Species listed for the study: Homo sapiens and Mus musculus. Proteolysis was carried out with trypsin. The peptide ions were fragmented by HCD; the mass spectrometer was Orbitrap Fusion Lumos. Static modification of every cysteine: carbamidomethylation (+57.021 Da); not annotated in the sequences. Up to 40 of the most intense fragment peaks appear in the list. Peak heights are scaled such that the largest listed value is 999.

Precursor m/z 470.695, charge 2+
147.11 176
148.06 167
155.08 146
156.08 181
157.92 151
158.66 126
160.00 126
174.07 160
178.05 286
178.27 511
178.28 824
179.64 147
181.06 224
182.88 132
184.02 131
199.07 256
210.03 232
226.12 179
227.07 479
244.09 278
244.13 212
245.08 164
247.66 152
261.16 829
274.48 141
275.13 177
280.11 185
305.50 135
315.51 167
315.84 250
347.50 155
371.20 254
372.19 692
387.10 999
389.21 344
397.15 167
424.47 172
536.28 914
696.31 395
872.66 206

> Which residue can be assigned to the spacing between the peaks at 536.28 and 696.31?
The match is cysteine (C) with carbamidomethylation: gap 160.03, residue mass 160.03.

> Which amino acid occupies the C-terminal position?
K = lysine.

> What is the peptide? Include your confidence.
{"EDCFQNK": "high"}

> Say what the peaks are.
y1 (147.11) | b2-H2O (227.07) | y2-NH3 (244.13) | b2 (245.08) | y2 (261.16) | y3-H2O (371.20) | y3-NH3 (372.19) | b3-H2O (387.10) | y3 (389.21) | y4 (536.28) | y5 (696.31)

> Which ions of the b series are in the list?
b2.

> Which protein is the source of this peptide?
U3 small nucleolar RNA-associated protein 14 homolog C (UTP14C, Q5TAP6, Homo sapiens), residues 518 to 524.